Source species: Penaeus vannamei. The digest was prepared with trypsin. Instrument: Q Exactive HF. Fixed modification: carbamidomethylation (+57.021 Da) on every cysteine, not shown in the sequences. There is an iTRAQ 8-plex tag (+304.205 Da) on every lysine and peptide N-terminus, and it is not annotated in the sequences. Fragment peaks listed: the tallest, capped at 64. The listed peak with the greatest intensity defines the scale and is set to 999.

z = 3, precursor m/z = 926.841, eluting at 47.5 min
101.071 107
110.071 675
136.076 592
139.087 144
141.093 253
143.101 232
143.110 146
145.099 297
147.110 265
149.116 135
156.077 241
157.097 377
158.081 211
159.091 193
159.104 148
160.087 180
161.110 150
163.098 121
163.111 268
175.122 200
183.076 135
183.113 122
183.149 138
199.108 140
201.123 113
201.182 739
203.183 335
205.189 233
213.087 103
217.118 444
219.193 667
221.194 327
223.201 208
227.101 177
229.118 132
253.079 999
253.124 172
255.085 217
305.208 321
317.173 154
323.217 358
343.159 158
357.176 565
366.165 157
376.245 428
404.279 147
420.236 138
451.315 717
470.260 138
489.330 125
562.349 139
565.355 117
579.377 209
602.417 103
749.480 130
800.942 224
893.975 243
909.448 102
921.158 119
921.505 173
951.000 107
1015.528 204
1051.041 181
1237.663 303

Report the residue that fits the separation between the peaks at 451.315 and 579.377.
The difference is 128.062, which corresponds to glutamine (Q), residue mass 128.059.

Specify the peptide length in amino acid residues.
Number of residues: 19.

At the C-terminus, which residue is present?
Residue: lysine (K).

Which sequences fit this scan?
* ALLLLRDEEQDADNEAVQK (confidence 99%)

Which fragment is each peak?
451.32 y1, 579.38 y2, 749.48 y4, 376.25 b1, 489.33 b2, 602.42 b3, 800.94 b11^2, 893.98 b13^2, 951.00 b14^2, 1015.53 b15^2, 1051.04 b16^2, 562.35 y2-NH3, 921.16 prec-NH3^3, 101.07 immonium Q

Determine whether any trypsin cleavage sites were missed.
1 found, after R6.

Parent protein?
Ubiquitin carboxyl-terminal hydrolase 32 (C7M84_001651, A0A423TT38), residues 297 to 315.

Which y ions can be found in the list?
y1, y2 and y4.

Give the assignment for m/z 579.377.
m/z 579.377 = y2; the last 2 residues (QK), charge 1+.